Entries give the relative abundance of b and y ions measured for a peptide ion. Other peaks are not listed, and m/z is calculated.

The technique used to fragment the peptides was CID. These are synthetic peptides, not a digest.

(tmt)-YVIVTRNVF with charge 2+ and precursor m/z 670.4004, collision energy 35
393.234 705 b1
481.305 441 b6^2
492.302 470 b2
535.299 88 y4
538.327 881 b7^2
587.861 999 b8^2
605.386 529 b3
636.346 176 y5
704.454 558 b4
735.415 353 y6
805.502 206 b5
848.499 588 y7
947.567 676 y8

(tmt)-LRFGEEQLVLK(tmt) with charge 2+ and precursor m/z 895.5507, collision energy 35
343.254 130 b1
376.276 939 y1
415.289 10 y5^2
416.748 30 b5^2
481.269 20 b6^2
489.360 949 y2
499.355 190 b2
544.332 20 y7^2
545.298 190 b7^2
588.428 470 y3
601.840 390 b8^2
646.424 50 b3
651.374 420 b9^2
701.512 220 y4
703.445 140 b4
707.916 240 b10^2
724.427 190 y10^2
829.571 589 y5
832.488 999 b5
958.613 669 y6
961.530 749 b6
1087.656 50 y7
1089.589 190 b7
1144.677 200 y8
1202.673 310 b8
1291.746 450 y9
1301.741 849 b9
1414.826 839 b10
1447.847 70 y10

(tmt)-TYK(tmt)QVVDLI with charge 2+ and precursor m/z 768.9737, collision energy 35
490.302 80 b4^2
539.837 170 b5^2
589.371 150 b6^2
603.868 30 y8^2
646.884 999 b7^2
703.426 310 b8^2
851.539 10 b3
979.598 10 b4
1078.666 10 b5
1206.729 10 y8

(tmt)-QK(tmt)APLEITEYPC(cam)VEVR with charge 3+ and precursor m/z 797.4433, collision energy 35
274.187 60 y2
358.229 110 b1
380.195 90 y6^2
393.766 160 b3^2
403.230 20 y3
442.292 40 b4^2
461.726 10 y7^2
498.834 230 b5^2
502.298 20 y4
563.355 999 b6^2
576.771 10 y9^2
619.897 460 b7^2
662.329 70 y5
670.421 300 b8^2
697.835 10 y11^2
715.487 60 b2
734.942 839 b9^2
754.377 30 y12^2
759.382 529 y6
786.524 90 b3
802.903 20 y13^2
816.474 350 b10^2
865.000 10 b11^2
922.445 320 y7
945.016 50 b12^2
994.550 30 b13^2
996.661 30 b5
1017.051 70 y15^2
1051.488 150 y8
1059.071 190 b14^2
1108.605 90 b15^2
1125.703 60 b6
1152.535 260 y9
1238.787 30 b7
1265.620 120 y10
1394.662 60 y11
1468.878 20 b9
1604.799 40 y13
1631.941 40 b10
1675.836 10 y14

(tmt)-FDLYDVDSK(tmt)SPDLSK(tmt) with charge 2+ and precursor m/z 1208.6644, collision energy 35
376.276 60 y1
377.239 40 b1
463.308 60 y2
492.266 300 b2
576.392 430 y3
605.350 80 b3
660.400 280 y8^2
691.419 30 y4
717.914 30 y9^2
767.448 240 y10^2
768.413 130 b4
771.416 20 b9^2
788.472 250 y5
814.932 20 b10^2
824.962 60 y11^2
875.504 230 y6
883.440 619 b5
906.493 60 y12^2
920.972 280 b12^2
963.035 480 y13^2
977.514 40 b13^2
982.508 90 b6
1020.549 100 y14^2
1097.535 999 b7
1184.567 50 b8
1232.761 40 y7
1319.793 789 y8
1434.820 120 y9
1533.889 270 y10
1541.825 90 b9
1628.857 70 b10
1648.916 90 y11
1725.910 10 b11
1811.979 40 y12
1840.937 220 b12
1925.063 60 y13
1954.021 30 b13

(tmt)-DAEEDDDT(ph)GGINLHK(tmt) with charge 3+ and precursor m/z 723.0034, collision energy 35
257.171 20 y2^2
313.713 10 y3^2
345.197 40 b1
370.734 30 y4^2
376.276 90 y1
427.276 10 y5^2
455.787 10 y6^2
484.298 60 y7^2
513.335 110 y2
545.277 20 b3
574.805 20 y8^2
626.419 40 y3
632.318 30 y9^2
674.319 80 b4
689.832 999 y10^2
740.462 40 y4
747.345 20 y11^2
789.346 50 b5
896.367 20 b14^2
904.373 60 b6
910.567 10 y6
911.906 20 y14^2
967.589 10 y7
1019.400 40 b7
1314.457 10 b10

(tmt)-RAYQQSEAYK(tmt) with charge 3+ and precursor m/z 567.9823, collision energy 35
193.639 10 b1^2
229.158 30 b2^2
270.173 30 y2^2
310.690 50 b3^2
370.213 10 y4^2
374.719 100 b4^2
376.276 400 y1
386.271 20 b1
413.729 20 y5^2
438.748 280 b5^2
457.308 40 b2
477.758 30 y6^2
482.264 250 b6^2
539.339 509 y2
541.788 60 y7^2
546.785 999 b7^2
582.304 270 b8^2
610.376 460 y3
620.372 40 b3
623.319 10 y8^2
663.836 140 b9^2
739.419 180 y4
748.430 60 b4
826.451 180 y5
876.489 40 b5
954.509 20 y6
963.521 20 b6
1092.564 30 b7
1163.601 30 b8

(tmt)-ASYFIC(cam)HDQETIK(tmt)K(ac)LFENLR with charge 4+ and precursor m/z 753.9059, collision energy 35
288.203 20 y2
301.207 10 b1
388.239 30 b2
396.224 10 y6^2
402.246 80 y3
440.273 10 y8^3
477.968 20 y9^3
481.277 110 y7^2
511.650 20 y10^3
531.289 60 y4
551.303 190 b3
554.776 70 b7^2
597.351 30 y12^3
612.289 529 b8^2
659.906 260 y8^2
676.319 240 b9^2
678.357 250 y5
681.379 400 y14^3
684.692 180 b13^3
698.371 619 b4
716.448 180 y9^2
734.723 340 y15^3
740.840 160 b10^2
741.394 300 b14^3
766.972 360 y10^2
772.417 40 y16^3
779.089 220 b15^3
791.441 190 y6
811.455 430 b5
821.440 50 y17^3
828.112 60 b16^3
831.493 340 y11^2
847.906 100 b12^2
871.126 150 b17^3
875.795 70 y18^3
895.522 799 y12^2
904.805 80 y19^3
909.140 90 b18^3
946.835 170 b19^3
953.036 999 y13^2
961.547 120 y7
971.486 310 b6
1021.565 669 y14^2
1026.535 50 b13^2
1101.581 340 y15^2
1108.545 20 b7
1158.123 50 y16^2
1223.572 40 b8
1231.657 20 y17^2
1241.664 20 b16^2
1318.804 30 y8
1351.630 20 b9

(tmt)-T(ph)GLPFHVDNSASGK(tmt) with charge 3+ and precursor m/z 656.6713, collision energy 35
260.668 10 y3^2
376.276 180 y1
411.184 100 b1
433.297 360 y2
454.238 20 y7^2
468.206 290 b2
481.739 669 b6^2
503.772 30 y8^2
520.329 639 y3
531.273 370 b7^2
572.301 160 y9^2
581.290 639 b3
588.786 480 b8^2
591.366 999 y4
645.808 310 b9^2
678.343 320 b4
689.324 170 b10^2
694.362 629 y11^2
724.842 120 b11^2
750.904 70 y12^2
768.358 50 b12^2
779.415 170 y13^2
792.441 360 y6
796.869 90 b13^2
825.411 310 b5
907.468 599 y7
962.470 60 b6
1006.537 230 y8

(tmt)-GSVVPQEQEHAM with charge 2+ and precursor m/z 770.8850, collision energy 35
358.154 70 y3
374.224 30 b2
473.292 190 b3
487.197 20 y4
572.361 679 b4
584.277 10 y10^2
615.255 30 y5
660.841 999 b10^2
669.413 10 b5
696.359 889 b11^2
744.298 30 y6
797.472 70 b6
926.514 130 b7
969.409 380 y8
1054.573 130 b8
1068.478 40 y9
1167.546 20 y10
1183.616 360 b9

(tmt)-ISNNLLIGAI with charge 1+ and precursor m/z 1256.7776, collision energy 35
544.329 30 b3
658.372 130 b4
771.456 350 b5
884.540 769 b6
997.624 999 b7
1054.646 290 b8
1125.683 519 b9

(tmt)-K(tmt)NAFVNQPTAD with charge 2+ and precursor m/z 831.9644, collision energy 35
403.182 160 y4
509.826 60 b5^2
531.241 20 y5
566.848 140 b6^2
587.428 60 b1
630.877 999 b7^2
645.284 20 y6
679.403 140 b8^2
701.471 80 b2
729.927 450 b9^2
744.352 90 y7
765.446 190 b10^2
772.508 70 b3
919.577 70 b4
962.458 30 y9
1018.645 150 b5
1132.688 130 b6
1260.746 210 b7

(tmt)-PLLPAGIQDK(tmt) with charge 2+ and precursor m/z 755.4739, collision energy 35
376.276 260 y1
440.307 440 b2
491.303 40 y2
553.391 609 b3
619.361 60 y3
650.444 10 b4
721.481 40 b5
732.445 30 y4
778.502 30 b6
789.467 80 y5
860.504 40 y6
891.586 30 b7
957.557 999 y7
1019.645 30 b8
1070.641 100 y8
1134.672 190 b9
1183.725 20 y9

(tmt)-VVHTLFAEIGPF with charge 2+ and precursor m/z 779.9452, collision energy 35
263.139 224 y2
320.160 153 y3
329.239 20 b1
428.307 41 b2
433.245 82 y4
463.787 173 b6^2
499.305 184 b7^2
562.287 31 y5
563.827 999 b8^2
565.366 92 b3
566.295 31 y10^2
615.830 20 y11^2
620.369 734 b9^2
633.324 41 y6
648.879 979 b10^2
666.414 102 b4
697.406 173 b11^2
926.566 184 b6
997.603 163 b7
1126.646 296 b8
1239.730 275 b9
1296.751 306 b10